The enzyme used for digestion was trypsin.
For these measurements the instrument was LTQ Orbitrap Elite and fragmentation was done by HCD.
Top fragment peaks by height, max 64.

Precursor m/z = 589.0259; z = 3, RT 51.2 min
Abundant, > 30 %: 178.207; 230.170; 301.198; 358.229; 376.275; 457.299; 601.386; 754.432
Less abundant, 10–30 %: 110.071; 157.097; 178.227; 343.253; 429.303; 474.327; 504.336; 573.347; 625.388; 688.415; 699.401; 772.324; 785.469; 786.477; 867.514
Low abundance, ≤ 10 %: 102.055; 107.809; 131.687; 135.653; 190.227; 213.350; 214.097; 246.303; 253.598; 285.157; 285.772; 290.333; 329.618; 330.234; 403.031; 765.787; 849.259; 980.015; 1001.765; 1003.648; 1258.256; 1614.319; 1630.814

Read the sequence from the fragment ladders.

The precursor sits at m/z 589.0259 with charge 3+, so the neutral mass is 1764.056 Da.

y series | from C-terminus | start H2O + H+ (19.018):
y1 376.275: +357.257 = K(+229.16)
y2 504.336: +128.061 = Q
y3 601.386: +97.050 = P
y4 688.415: +87.029 = S
y5 785.469: +97.054 = P
Between the last y ion and the whole peptide (MH+): 979.59 = an unassigned stretch

b-ion ladder, read starting at the N-terminus, from a single proton (1.007):
b1 358.229: +357.222 = Q with the terminal +229.16
b2 457.299: +99.070 = V
b4 625.388: +168.089 = a gap consistent with A + P
b5 754.432: +129.044 = E
b6 867.514: +113.082 = L/I

From b 867.514, y 785.469 and the neutral mass: 113.09 = L/I

Reading, N- to C-terminus: [TMT6plex]-QV[gap 168.089]ELLPSPQK[TMT6plex] (unresolved stretches are given as masses). Leu and Ile weigh the same, so both are written L.

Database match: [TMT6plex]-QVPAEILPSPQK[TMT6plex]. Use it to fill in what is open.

- PA: calculated 168.090, observed 168.089
Peptide mass: 1764.055 Da (calculated).

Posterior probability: 99%
Identified fragments:
| m/z | ion |
|---|---|
| 102.06 | imm. E |
| 230.17 | cleaved tag |
| 301.20 | y3++ |
| 330.23 | a1 |
| 358.23 | b1 |
| 376.28 | y1 |
| 429.30 | a2 |
| 457.30 | b2 |
| 504.34 | y2 |
| 601.39 | y3 |
| 625.39 | b4 |
| 688.42 | y4 |
| 754.43 | b5 |
| 785.47 | y5 |
| 867.51 | b6 |